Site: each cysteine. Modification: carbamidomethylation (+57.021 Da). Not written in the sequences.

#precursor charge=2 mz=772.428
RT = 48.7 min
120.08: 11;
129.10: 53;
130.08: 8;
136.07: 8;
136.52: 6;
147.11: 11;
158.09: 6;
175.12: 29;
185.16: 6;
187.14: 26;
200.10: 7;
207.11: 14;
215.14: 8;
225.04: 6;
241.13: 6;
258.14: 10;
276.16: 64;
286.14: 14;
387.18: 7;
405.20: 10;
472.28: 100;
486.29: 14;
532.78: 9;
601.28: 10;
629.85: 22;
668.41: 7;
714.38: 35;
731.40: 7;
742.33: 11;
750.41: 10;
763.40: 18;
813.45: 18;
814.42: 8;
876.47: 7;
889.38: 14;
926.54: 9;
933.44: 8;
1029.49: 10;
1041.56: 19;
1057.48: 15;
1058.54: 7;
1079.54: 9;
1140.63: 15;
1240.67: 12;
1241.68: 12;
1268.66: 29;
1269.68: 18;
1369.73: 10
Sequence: VGETVDLVGLRETR (almost certain, 99%)
Formula: C65H114N20O23
Intensity explained: 66%
Bond coverage: 7 of 13
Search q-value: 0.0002
Precursor neutral mass: 1542.841 Da
Fragment annotation: a2 at 129.10 | y1-NH3 at 158.09 | y1 at 175.12 | a3 at 258.14 | y2 at 276.16 | b3 at 286.14 | b4 at 387.18 | y3 at 405.20 | y8++ at 472.28 | b6 at 601.28 | y11++ at 629.85 | y6-NH3 at 714.38 | y6 at 731.40 | precursor-H2O++ at 763.40 | b8 at 813.45 | y8-NH3 at 926.54 | y9-NH3 at 1041.56 | y10-NH3 at 1140.63 | y11-H2O at 1240.67 | y11-NH3 at 1241.68 | b12 at 1268.66 | b13 at 1369.73

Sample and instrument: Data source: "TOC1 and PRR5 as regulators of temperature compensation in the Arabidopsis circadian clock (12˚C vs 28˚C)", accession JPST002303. Source organism: Arabidopsis thaliana. Enzyme: trypsin. MS/MS on Orbitrap Exploris 480, fragmentation by HCD.